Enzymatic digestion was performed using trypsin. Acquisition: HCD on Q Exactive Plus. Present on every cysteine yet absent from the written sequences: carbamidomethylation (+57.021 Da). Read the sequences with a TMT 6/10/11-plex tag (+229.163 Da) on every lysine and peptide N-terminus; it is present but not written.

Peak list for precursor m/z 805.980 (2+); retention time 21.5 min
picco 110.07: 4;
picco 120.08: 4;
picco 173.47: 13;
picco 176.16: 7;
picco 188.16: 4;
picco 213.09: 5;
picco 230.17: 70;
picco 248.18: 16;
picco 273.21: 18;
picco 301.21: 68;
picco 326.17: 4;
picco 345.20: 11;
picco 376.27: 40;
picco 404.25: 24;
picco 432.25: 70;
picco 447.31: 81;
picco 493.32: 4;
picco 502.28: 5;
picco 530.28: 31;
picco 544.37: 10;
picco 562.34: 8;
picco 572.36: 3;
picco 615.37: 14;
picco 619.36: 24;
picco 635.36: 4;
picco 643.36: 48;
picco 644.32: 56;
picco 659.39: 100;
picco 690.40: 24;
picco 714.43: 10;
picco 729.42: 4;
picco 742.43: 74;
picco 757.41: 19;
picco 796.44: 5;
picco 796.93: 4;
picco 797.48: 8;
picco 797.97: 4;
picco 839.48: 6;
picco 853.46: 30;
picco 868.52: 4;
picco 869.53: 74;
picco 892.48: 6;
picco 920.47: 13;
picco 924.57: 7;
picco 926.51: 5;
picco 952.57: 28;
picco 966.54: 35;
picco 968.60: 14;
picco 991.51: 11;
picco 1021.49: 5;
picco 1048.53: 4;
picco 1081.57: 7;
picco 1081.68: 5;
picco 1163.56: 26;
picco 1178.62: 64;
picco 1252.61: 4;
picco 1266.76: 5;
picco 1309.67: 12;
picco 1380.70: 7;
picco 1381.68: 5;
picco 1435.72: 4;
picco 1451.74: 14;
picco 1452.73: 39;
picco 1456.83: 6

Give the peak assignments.
- 376.27: y1
- 562.34: y3
- 659.39: y4
- 869.53: y6
- 968.60: y7
- 1081.68: y8
- 1266.76: y10
- 345.20: b1
- 530.28: b3
- 643.36: b4
- 742.43: b5
- 839.48: b6
- 952.57: b7
- 502.28: a3
- 615.37: a4
- 714.43: a5
- 924.57: a7
- 230.17: cleaved tag

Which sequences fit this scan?
DGQIVPIPGEK (0.99)

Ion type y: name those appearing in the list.
y1, y3, y4, y6, y7, y8 and y10.

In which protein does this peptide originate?
Uncharacterized protein (CTHT_0040760, G0SA25, Chaetomium thermophilum), residues 88 to 98.

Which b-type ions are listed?
b1, b3, b4, b5, b6 and b7.

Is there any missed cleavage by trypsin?
Zero missed sites.